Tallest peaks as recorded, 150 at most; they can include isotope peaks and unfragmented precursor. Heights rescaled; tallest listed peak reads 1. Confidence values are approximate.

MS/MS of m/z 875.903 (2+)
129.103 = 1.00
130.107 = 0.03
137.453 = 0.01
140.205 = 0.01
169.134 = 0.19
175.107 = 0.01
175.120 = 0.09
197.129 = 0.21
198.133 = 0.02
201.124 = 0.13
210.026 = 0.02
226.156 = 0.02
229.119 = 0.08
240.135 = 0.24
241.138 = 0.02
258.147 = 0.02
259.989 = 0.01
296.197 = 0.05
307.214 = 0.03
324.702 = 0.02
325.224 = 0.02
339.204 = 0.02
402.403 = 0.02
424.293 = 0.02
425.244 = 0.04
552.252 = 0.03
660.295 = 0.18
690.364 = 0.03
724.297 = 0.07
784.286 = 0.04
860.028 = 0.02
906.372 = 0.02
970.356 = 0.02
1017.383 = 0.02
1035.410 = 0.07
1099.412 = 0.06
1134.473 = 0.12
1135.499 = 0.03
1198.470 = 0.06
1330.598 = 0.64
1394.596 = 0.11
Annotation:
m/z 175.120: y1
m/z 552.252: y4
m/z 724.297: y6
m/z 970.356: y8
m/z 1099.412: y9
m/z 1198.470: y10
m/z 1394.596: y12
m/z 229.119: b2
m/z 660.295: y6-CH4SO
m/z 906.372: y8-CH4SO
m/z 1035.410: y9-CH4SO
m/z 1134.473: y10-CH4SO
m/z 1330.598: y12-CH4SO
m/z 339.204: b3-H2O
m/z 201.124: a2
ID: VEKPVVEMDGDEM[Oxidation]TR [99%]
Modified residues: oxidation on M13
Theoretical neutral mass: 1749.7913 Da
Matched intensity: 44%
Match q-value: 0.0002
Protein match: Isocitrate dehydrogenase [NADP], mitochondrial (Idh2, P54071)
Location: 46-60
Organism: Mus musculus
Observed mass: 1749.791 Da

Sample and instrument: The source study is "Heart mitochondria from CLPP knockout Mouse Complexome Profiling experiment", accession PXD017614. Organism: Mus musculus. Sample details: material: heart mitochondria; extract: digitonin, BN-PAGE gel slices. Proteins were digested with trypsin. The instrument was Q Exactive. The peak lists were processed by MaxQuant, which moves fragments of known charge to their 1+ m/z.